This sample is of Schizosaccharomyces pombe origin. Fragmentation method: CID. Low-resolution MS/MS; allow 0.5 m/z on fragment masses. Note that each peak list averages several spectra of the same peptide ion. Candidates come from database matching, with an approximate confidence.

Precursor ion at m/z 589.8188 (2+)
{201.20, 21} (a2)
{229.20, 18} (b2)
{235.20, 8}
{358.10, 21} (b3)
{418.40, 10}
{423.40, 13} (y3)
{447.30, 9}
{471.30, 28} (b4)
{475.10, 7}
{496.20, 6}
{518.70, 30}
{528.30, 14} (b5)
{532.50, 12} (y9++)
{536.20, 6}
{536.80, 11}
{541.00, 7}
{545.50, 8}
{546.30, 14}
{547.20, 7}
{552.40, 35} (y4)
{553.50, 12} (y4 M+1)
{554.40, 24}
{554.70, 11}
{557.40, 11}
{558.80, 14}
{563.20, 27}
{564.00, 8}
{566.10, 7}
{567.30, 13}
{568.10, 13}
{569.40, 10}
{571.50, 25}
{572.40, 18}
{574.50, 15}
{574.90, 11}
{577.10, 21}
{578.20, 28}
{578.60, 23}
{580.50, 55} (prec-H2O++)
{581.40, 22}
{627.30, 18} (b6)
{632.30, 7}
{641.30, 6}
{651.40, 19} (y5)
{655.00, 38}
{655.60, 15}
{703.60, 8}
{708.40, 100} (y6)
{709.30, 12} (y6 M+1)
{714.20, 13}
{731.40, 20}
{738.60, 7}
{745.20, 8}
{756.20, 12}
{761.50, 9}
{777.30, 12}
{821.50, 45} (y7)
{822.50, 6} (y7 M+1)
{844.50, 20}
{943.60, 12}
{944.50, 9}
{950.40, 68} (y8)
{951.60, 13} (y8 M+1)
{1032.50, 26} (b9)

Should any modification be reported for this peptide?
Negative.

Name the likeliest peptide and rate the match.
DIELGVEYIK
Confidence in the match: 99%
Close rivals: none in contention

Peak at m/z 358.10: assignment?
The peak at m/z 358.10 is the ion b3, which here means the first 3 residues (DIE), charge 1+.

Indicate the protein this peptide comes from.
Dipeptidyl-peptidase 5 (SPBC1711.12, Q9P778), residues 509 to 518.